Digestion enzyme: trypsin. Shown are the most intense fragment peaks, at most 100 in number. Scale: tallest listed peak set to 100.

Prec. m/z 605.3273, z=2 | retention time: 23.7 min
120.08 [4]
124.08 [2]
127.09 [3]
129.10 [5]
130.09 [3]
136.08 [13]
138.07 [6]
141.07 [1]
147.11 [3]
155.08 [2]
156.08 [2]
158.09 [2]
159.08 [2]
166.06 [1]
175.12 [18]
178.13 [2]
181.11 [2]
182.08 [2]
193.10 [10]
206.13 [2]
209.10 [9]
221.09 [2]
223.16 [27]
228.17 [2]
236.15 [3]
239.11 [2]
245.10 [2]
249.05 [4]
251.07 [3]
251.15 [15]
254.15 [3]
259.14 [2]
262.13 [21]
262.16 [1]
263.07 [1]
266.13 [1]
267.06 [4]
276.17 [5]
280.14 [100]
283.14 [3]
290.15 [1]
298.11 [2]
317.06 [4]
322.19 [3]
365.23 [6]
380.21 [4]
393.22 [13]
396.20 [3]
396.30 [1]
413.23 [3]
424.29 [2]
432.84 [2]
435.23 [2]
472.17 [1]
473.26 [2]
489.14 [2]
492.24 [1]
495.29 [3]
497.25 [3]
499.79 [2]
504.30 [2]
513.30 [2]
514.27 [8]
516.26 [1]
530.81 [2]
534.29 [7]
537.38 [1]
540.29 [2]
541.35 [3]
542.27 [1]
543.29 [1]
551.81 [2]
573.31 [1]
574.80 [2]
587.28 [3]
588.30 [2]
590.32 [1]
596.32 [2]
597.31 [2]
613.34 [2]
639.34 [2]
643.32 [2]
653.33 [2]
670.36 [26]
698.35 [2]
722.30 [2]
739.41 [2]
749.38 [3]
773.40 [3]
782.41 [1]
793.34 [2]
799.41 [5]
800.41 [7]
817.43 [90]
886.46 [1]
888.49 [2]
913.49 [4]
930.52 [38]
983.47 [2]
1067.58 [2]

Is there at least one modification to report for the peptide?
No modification to report.

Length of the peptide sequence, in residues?
It contains 11 residues.

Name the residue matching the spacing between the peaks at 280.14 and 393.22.
The difference is 113.08, which corresponds to leucine or isoleucine (L/I), residue mass 113.08.

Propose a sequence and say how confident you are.
AAHIFGVTHTR, probability 99%

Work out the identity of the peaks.
b3 = 280.14, y7 = 817.43, y8 = 930.52, int(HI-CO) = 223.16, y6 = 670.36, b3-H2O = 262.13, y1 = 175.12, int(HI) = 251.15, b4 = 393.22, int(AH) = 209.10, y4 = 514.27, y9^2 = 534.29, y7-NH3 = 800.41, a4 = 365.23, y2 = 276.17, y7-H2O = 799.41, y8-NH3 = 913.49, immonium F = 120.08, y4-NH3 = 497.25, int(AHI) = 322.19, y3-NH3 = 396.20, y3 = 413.23, y6-NH3 = 653.33, y5 = 613.34, y1-NH3 = 158.09, b6 = 597.31, int(TH) = 239.11, y2-NH3 = 259.14, int(AH-CO) = 181.11, b5 = 540.29, p-H2O^2 = 596.32, y9 = 1067.58